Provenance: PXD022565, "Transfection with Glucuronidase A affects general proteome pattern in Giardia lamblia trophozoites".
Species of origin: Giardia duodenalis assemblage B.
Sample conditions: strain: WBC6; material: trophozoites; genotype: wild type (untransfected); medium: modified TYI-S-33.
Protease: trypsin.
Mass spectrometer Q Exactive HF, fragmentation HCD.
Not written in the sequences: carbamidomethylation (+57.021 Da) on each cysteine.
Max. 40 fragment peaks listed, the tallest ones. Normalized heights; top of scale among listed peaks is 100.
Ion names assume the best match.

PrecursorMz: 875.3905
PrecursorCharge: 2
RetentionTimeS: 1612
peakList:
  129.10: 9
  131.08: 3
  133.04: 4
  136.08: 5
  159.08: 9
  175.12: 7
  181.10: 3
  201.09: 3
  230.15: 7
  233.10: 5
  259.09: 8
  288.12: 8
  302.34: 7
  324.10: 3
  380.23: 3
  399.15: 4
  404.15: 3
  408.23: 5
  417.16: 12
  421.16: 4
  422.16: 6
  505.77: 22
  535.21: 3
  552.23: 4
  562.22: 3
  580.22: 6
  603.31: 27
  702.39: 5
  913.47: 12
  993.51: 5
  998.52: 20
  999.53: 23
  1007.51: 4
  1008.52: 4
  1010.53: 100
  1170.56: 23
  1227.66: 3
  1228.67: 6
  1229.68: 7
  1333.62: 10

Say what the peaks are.
- a2, 131.08
- immonium C(cam), 133.04
- immonium Y, 136.08
- b2, 159.08
- y1, 175.12
- int AE, 201.09
- int EE, 259.09
- b3, 288.12
- int YC, 324.10
- b4-H2O, 399.15
- int EEY-H2O, 404.15
- int PPNV, 408.23
- b4, 417.16
- int EEY, 422.16
- y9²⁺, 505.77
- b5-H2O, 562.22
- b5, 580.22
- y5, 603.31
- y8, 913.47
- y9, 1010.53
- y10, 1170.56
- y11, 1333.62

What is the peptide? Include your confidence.
SAEEYCPPNVPTTER - 0.99

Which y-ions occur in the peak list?
y1, y5, y8, y9, y10 and y11.